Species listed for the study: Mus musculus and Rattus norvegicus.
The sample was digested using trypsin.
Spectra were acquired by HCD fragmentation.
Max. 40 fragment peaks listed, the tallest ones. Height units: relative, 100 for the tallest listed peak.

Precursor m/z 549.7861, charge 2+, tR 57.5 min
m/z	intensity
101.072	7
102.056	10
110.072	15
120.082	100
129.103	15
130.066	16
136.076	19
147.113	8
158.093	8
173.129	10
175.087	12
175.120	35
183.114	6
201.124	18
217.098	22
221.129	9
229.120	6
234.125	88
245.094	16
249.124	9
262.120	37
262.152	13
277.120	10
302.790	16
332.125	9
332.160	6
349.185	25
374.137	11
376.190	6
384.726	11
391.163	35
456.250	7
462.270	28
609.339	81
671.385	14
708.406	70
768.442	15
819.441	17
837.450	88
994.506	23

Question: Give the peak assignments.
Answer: 175.120 is y1; 262.152 is y2; 349.185 is y3; 462.270 is y4; 609.339 is y5; 708.406 is y6; 837.450 is y7; 262.120 is b2; 391.163 is b3; 158.093 is y1-NH3; 332.160 is y3-NH3; 819.441 is y7-H2O; 245.094 is b2-NH3; 374.137 is b3-NH3; 234.125 is a2; 173.129 is LS-CO internal; 183.114 is LS-H2O internal; 201.124 is LS internal; 229.120 is EV internal; 249.124 is FE-CO internal; 277.120 is FE internal; 376.190 is FEV internal; 102.056 is imm(E); 120.082 is imm(F)

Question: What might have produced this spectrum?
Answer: NFEVFLSSR
Confidence in the match: confident, 99%
Other candidates: nothing close

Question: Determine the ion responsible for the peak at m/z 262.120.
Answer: The peak at m/z 262.120 belongs to b2, i.e. the first 2 residues (NF), charge 1+.